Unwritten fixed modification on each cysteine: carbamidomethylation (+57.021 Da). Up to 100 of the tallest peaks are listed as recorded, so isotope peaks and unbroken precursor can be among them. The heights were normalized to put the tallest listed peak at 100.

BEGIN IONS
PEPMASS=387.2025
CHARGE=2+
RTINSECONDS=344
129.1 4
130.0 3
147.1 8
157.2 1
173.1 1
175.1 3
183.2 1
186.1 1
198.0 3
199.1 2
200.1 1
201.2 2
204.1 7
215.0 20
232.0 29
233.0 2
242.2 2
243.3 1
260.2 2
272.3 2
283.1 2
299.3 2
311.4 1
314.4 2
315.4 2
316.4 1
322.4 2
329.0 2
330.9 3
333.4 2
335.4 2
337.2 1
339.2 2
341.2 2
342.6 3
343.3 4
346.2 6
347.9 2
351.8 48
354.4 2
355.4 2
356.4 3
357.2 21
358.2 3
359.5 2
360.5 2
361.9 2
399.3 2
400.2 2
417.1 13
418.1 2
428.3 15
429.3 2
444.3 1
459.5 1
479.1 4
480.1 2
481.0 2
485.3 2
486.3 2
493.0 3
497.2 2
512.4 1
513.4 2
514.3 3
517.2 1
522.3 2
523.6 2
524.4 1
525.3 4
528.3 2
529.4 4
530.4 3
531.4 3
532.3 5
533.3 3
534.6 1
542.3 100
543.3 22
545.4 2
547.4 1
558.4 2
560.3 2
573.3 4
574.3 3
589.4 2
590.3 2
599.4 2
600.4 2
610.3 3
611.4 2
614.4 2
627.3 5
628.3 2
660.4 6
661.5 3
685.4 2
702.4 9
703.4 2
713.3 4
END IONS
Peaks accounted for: 147.1 -> y1; 260.2 -> y2; 357.2 -> y3; 428.3 -> y4; 542.3 -> y5; 702.4 -> y6; 351.8 -> y6^2+; 232.0 -> b2; 346.2 -> b3; 417.1 -> b4; 514.3 -> b5; 627.3 -> b6; 129.1 -> y1-H2O; 525.3 -> y5-NH3; 610.3 -> b6-NH3; 204.1 -> a2; 215.0 -> b2-NH3 or y4^2+; 358.2 -> y3 M+1; 418.1 -> b4 M+1; 429.3 -> y4 M+1; 543.3 -> y5 M+1; 628.3 -> b6 M+1; 703.4 -> y6 M+1
First choice: ACNAPIK
ID confidence: confident, 99%
Competing matches: none close
Modifications: only the fixed ones | Molecular formula: C32H56N10O10S | Precursor error: +0.4 ppm | Explained intensity: 66% | Bond coverage: 6 of 6 | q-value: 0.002 | Measured neutral mass: 772.390 Da | Peptide ends: one end was not made by the enzyme | Residues the ladder does not order: none

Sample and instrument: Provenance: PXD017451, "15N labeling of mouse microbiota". The sample: organism: Mus musculus gut microbiota; material: stool; treatment: 15N-labelled diet; mixture: labelled sample plus unlabelled day 0 reference. For digestion, trypsin was used. The mass spectrometer used was LTQ Orbitrap Elite, with CID as the fragmentation method. Fragments were measured at unit resolution, so match them within 0.5 m/z.